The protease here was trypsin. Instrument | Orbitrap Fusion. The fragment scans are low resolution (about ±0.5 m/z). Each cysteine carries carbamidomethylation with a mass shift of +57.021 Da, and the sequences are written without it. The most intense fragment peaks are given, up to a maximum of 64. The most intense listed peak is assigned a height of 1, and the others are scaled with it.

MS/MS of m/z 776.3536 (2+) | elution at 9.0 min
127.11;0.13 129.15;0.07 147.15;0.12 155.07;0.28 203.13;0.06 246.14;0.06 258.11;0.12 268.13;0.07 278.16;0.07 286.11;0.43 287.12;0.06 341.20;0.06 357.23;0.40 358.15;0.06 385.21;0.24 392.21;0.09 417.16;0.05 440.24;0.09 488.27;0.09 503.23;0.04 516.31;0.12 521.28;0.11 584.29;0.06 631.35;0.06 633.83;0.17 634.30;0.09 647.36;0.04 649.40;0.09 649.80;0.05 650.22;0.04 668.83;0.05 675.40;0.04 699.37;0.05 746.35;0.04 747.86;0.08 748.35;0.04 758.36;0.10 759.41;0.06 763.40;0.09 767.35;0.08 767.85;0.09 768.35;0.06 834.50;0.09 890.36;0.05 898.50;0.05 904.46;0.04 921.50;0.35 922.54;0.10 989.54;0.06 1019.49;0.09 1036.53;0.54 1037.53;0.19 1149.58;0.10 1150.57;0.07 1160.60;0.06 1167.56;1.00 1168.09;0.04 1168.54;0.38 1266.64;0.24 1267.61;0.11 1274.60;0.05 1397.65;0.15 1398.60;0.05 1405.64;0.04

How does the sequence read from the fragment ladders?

The precursor ion at m/z 776.3536 carries charge 2+, so its neutral mass is 1550.693 Da.

For the y series, read from the C-terminus and start from water plus a proton (19.018):
y1 147.15: +128.13 = K/Q
y2 278.16: +131.01 = M
y3 392.21: +114.05 = N
y4 521.28: +129.07 = E
y5 649.40: +128.12 = K/Q
y6 763.40: +114.00 = N
y7 834.50: +71.10 = A
y8 921.50: +87.00 = S
y9 1036.53: +115.03 = D
y10 1167.56: +131.03 = M
y11 1266.64: +99.08 = V
y12 1397.65: +131.01 = M
Taking the last y ion from MH+ leaves 154.05 = maybe G + P; order not shown

b series, N-terminal residue first, counted from a proton (1.007):
b2 155.07: +154.06 = maybe G + P; order not shown
b3 286.11: +131.04 = M
b4 385.21: +99.10 = V
b5 516.31: +131.10 = M
b ion 1160.60: +644.29 = an unassigned stretch
b ion 1274.60: +114.00 = N
b ion 1405.64: +131.04 = M
What remains between the final b ion and the whole peptide (MH+, less water)? 128.05 = K/Q

Together the steps give [gap 154.06]MVMDSAN(K/Q)ENM(K/Q), with each open stretch written as its mass.

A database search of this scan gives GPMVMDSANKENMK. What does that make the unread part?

154.06 Da is GP, whose residues add up to 154.074.
The whole peptide comes to 1550.689 Da, against 1550.693 measured.

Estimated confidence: 0.99
Annotation: a2 (127.11), y1-H2O (129.15), y1 (147.15), b2 (155.07), a3 (258.11), b3-H2O (268.13), y2 (278.16), b3 (286.11), a4 (357.23), b4 (385.21), y3 (392.21), a5 (488.27), y4-H2O (503.23), b5 (516.31), y4 (521.28), y10 2+ (584.29), y11 2+ (633.83), y5 (649.40), y12 2+ (699.37), y6-NH3 (746.35), y13 2+ (747.86), y6 (763.40), p-H2O 2+ (767.35), y7 (834.50), y8-NH3 (904.46), y8 (921.50), y8 isotope (922.54), y9-NH3 (1019.49), y9 (1036.53), y9 isotope (1037.53), y10-H2O (1149.58), b11 (1160.60), y10 (1167.56), y11 (1266.64), y11 isotope (1267.61), b12 (1274.60), y12 (1397.65), y12 isotope (1398.60), b13 (1405.64)